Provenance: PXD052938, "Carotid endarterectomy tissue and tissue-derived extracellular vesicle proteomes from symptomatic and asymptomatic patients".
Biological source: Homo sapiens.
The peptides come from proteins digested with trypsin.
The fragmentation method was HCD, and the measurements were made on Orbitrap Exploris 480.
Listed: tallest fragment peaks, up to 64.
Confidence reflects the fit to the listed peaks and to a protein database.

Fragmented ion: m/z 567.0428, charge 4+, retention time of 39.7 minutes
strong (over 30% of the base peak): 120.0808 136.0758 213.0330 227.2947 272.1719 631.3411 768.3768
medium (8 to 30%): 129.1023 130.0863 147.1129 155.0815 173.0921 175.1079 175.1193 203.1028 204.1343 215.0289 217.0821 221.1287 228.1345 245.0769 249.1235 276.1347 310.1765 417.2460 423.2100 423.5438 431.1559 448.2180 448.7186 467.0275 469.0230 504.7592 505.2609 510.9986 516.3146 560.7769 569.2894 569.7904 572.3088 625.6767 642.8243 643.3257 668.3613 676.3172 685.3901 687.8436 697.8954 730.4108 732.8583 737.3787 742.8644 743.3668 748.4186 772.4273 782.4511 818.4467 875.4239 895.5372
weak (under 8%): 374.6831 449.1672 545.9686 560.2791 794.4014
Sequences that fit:
1. DEEQKPQQRPDLAVDVLER (confident)
Intensity explained: 21% | Cleavages seen: 9 of 18 | Protein match: Leukocyte-associated immunoglobulin-like receptor 1 (LAIR1, Q6GTX8) | Protein positions: 201-219 | Protein's organism: Homo sapiens | Precursor neutral mass: 2264.142 Da | Stretches of unproven order: D1-E2, E3-K5, P6-D11, L17-E18
Peak annotations:
y5: 631.34
b13++: 768.38
y3: 417.25
y14++: 818.45
a2: 217.08
b15++: 875.42
y4: 516.31
b12++: 732.86
b2: 245.08
b11++: 676.32
y1: 175.12
y6: 730.41
y14+++: 545.97